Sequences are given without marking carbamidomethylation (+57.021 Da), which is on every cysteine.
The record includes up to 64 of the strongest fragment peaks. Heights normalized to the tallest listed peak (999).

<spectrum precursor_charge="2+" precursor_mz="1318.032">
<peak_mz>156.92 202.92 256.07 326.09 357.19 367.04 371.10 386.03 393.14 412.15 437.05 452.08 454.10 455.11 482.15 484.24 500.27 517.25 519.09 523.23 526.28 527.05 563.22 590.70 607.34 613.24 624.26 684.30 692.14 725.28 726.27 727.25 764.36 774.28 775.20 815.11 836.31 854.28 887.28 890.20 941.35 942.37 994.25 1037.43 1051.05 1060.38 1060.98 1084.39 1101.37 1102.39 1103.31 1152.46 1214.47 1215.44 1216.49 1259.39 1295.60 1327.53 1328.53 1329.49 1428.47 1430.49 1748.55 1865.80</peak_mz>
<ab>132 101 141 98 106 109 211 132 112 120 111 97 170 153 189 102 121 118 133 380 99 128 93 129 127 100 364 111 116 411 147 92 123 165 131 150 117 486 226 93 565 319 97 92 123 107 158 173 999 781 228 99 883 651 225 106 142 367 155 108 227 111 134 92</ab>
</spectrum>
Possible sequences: {"LDSSNPSADCCTILCSETTGCMR": "99%"}
Theoretical neutral mass: 2634.0488 Da
Bond coverage: 11 of 22
Peaks accounted for: {"y9": 1101.37, "y10": 1214.47, "y9 M+1": 1102.39, "y10 M+1": 1215.44, "y8": 941.35, "y7": 854.28, "y6": 725.28, "y4": 523.23, "y11": 1327.53, "y5": 624.26, "y8 M+1": 942.37, "y12": 1428.47, "b9": 887.28, "y9-NH3": 1084.39, "y11 M+1": 1328.53, "y6 M+1": 726.27, "y14": 1748.55, "y18-H2O²⁺": 1051.05, "b5-NH3": 500.27, "b5": 517.25, "y7-H2O": 836.31, "b7-NH3": 684.30, "y18²⁺": 1060.38}

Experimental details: Sample from Trichodesmium erythraeum IMS101. Recorded for this sample: strain: IMS101. Proteins were subjected to digestion with trypsin. MS/MS acquired on Orbitrap Fusion. Fragments were measured at unit resolution, so match them within 0.5 m/z.